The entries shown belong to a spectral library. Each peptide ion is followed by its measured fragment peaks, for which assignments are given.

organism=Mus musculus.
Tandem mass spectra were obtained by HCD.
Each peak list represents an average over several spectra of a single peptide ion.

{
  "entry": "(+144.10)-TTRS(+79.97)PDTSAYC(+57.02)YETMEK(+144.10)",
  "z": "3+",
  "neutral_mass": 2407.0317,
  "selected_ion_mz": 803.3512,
  "x": [133.043,136.076,181.098,286.667,291.215,296.106,324.102,335.656,392.707,402.246,420.258,441.696,453.143,483.215,486.751,513.263,517.725,522.264,526.729,535.734,551.298,552.744,553.242,557.256,562.249,571.252,572.326,603.798,638.304,638.791,639.283,652.346,652.786,669.816,683.809,687.296,718.802,732.800,763.373,764.366,764.685,770.692,776.702,777.363,781.387,797.343,797.677,814.337,829.864,878.854,879.363,882.383,944.451,1043.526,1083.997,1087.454,1104.482,1123.481,1141.506,1206.591,1267.543,1304.564,1526.654,1527.655],
  "y": [16.8,63.7,8.2,14.1,46.7,14.3,16.9,14.4,11.0,15.1,39.7,35.5,9.5,13.0,9.3,9.2,29.8,26.5,15.5,11.3,55.6,9.3,10.2,8.7,53.4,29.5,40.1,15.8,12.1,23.3,11.5,100.0,34.9,18.6,17.9,27.0,24.5,32.2,17.2,8.9,11.5,49.2,8.1,8.8,80.5,15.1,25.5,8.9,14.4,15.2,18.9,11.6,79.7,17.7,9.2,8.1,60.5,13.0,14.9,9.7,26.2,15.2,8.5,9.5],
  "ion": ["Imm-C(cam)","Imm-Y","","b4-H3PO4++","y1","int(RS(+79.97)-CO)","int(RS(+79.97))","b4++","b6-H3PO4++","y2-H2O","y2","b6++","int(C(+57.02)YE)","b7-H2O++","b8-H3PO4++","","","b9-H3PO4++","b8-H2O++","b8++","y3","y7++","y7++ 13C","","b9-H2O++","b9++","b4-H3PO4","b10-H3PO4++","","","","y4","b10++","","b11-H3PO4++","","","b11++","y5-H2O","y5-NH3","","parent-H3PO4+++","","","y5","parent-H2O+++","parent-NH3+++","b12++","b13-H3PO4++","b13++","b13++ 13C","b6","y6","b9-H3PO4","","y7-NH3","y7","b9-H2O","b9","b10-H3PO4","y8","b10","y11","y11 13C"]
}
Confidence: good, 85%
Alternative assignments: (+144.10)-T(+79.97)TRSPDTSAYC(+57.02)YETMEK(+144.10) (speculative, 5%); (+144.10)-TT(+79.97)RSPDTSAYC(+57.02)YETMEK(+144.10) (speculative, 5%)